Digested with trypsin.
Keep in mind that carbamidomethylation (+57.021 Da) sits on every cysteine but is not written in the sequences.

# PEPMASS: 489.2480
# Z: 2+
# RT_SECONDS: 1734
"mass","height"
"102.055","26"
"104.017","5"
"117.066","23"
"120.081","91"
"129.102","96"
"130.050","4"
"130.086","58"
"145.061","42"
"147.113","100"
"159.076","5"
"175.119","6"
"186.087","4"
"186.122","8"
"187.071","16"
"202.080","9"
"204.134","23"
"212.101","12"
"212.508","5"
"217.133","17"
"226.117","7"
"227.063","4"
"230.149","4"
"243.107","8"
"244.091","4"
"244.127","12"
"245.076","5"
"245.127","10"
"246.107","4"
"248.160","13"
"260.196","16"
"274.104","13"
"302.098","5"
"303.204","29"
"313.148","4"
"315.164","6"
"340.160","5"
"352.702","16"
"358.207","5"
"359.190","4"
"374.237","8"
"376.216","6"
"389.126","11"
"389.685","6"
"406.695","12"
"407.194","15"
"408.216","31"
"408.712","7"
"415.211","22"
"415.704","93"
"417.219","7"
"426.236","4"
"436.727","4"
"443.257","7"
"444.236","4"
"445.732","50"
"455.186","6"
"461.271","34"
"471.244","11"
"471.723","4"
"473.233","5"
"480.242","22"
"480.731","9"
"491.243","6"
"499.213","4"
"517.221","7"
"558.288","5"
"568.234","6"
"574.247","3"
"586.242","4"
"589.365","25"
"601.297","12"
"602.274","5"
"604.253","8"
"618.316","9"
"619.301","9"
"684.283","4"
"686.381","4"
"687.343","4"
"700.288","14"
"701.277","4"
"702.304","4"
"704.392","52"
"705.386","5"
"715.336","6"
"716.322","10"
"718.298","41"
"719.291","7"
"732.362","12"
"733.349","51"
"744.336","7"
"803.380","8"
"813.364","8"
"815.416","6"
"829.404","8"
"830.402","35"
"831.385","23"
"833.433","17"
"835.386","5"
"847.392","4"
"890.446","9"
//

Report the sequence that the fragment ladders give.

The precursor has m/z 489.2480 and charge 2+, which gives a neutral mass of 976.481 Da.

y ions in order from the C-terminus, measured from water plus a proton (19.018):
y1 147.113: +128.095 = K
y2 260.196: +113.083 = L/I
y3 374.237: +114.041 = N
y4 461.271: +87.034 = S
y5 589.365: +128.094 = K
y6 704.392: +115.027 = D
y7 833.433: +129.041 = E
y8 890.446: +57.013 = G
Last y ion to MH+: 87.04 = S

For the b series, read from the N-terminus and start from a proton (1.007):
b2 145.061: +144.054 = a gap that fits G + S (order open)
b3 274.104: +129.043 = E
b4 389.126: +115.022 = D
b5 517.221: +128.095 = K
b6 604.253: +87.032 = S
b7 718.298: +114.045 = N
b8 831.385: +113.087 = L/I
From the last b ion to the whole peptide (MH+, less water): 128.09 = K

The matching peptide is SGEDKSNIK; 976.483 Da is its calculated mass. The ladders do not distinguish L from I.

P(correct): 99%
What each peak is: 147.113 = y1, 260.196 = y2, 374.237 = y3, 461.271 = y4, 589.365 = y5, 704.392 = y6, 352.702 = y6²⁺, 833.433 = y7, 417.219 = y7²⁺, 890.446 = y8, 445.732 = y8²⁺, 145.061 = b2, 274.104 = b3, 389.126 = b4, 517.221 = b5, 604.253 = b6, 718.298 = b7, 831.385 = b8, 129.102 = y1-H2O, 130.086 = y1-NH3, 443.257 = y4-H2O, 686.381 = y6-H2O, 815.416 = y7-H2O, 408.216 = y7-H2O²⁺, 408.712 = y7-NH3²⁺, 436.727 = y8-H2O²⁺, 499.213 = b5-H2O, 586.242 = b6-H2O, 700.288 = b7-H2O, 701.277 = b7-NH3, 813.364 = b8-H2O, 407.194 = b8-H2O²⁺, 117.066 = a2, 246.107 = a3, 480.242 = precursor-H2O²⁺, 480.731 = precursor-NH3²⁺, 159.076 = int GE-CO, 187.071 = int GE, 202.080 = int SN, 244.127 = int DK, 245.076 = int ED, 302.098 = int GED, 315.164 = int SNI, 102.055 = imm(E)